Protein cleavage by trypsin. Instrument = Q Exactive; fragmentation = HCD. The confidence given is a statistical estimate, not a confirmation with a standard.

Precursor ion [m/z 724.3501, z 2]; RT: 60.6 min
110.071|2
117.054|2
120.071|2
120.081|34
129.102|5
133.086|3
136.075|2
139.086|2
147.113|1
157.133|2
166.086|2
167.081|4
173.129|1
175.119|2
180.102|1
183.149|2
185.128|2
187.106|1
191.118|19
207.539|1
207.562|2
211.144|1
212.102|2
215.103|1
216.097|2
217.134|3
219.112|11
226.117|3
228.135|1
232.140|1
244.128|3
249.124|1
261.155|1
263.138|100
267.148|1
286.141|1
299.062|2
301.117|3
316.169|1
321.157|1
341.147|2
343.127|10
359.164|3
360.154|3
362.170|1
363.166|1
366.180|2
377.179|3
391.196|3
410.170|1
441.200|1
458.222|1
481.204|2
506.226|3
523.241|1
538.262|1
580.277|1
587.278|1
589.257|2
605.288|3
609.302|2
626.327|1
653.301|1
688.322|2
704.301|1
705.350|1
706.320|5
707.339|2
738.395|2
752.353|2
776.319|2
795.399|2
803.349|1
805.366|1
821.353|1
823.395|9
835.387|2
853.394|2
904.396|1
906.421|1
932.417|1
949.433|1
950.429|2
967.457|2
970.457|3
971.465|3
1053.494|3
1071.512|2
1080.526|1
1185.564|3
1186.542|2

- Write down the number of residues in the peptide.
  12 residues in total.

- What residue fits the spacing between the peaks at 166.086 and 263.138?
  Observed 97.052, residue mass 97.053, matched to proline (P).

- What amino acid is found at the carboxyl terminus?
  Residue: phenylalanine (F).

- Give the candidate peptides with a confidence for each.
  AFFDKDVFTNPF
Estimated confidence: almost certain

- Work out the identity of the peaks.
  120.081 imm F | 166.086 y1 | 187.106 internal DV-CO | 191.118 a2 | 212.102 internal NP | 215.103 internal DV | 216.097 internal TN | 219.112 b2 | 244.128 internal DK | 249.124 internal FT | 263.138 y2 | 360.154 y3-NH3 | 362.170 internal DVF | 363.166 internal FTN | 366.180 b3 | 377.179 y3 | 391.196 internal FDK | 410.170 internal FFD | 458.222 internal DKDV | 481.204 b4 | 506.226 internal FDKD | 538.262 internal FFDK | 609.302 b5 | 706.320 b6-H2O | 707.339 y6-NH3 | 795.399 a7 | 823.395 b7 | 970.457 b8 | 971.465 b8 iso1 | 1053.494 b9-H2O | 1071.512 b9 | 1185.564 b10

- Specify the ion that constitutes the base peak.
  m/z 263.138 is due to y2, that is, the last 2 residues (PF), charge 1+.

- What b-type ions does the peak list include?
  b2, b3, b4, b5, b7, b8, b9 and b10.

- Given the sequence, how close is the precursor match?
  That is an error of +2.5 ppm, since the calculated m/z is 724.3483.

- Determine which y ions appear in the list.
  y1, y2 and y3.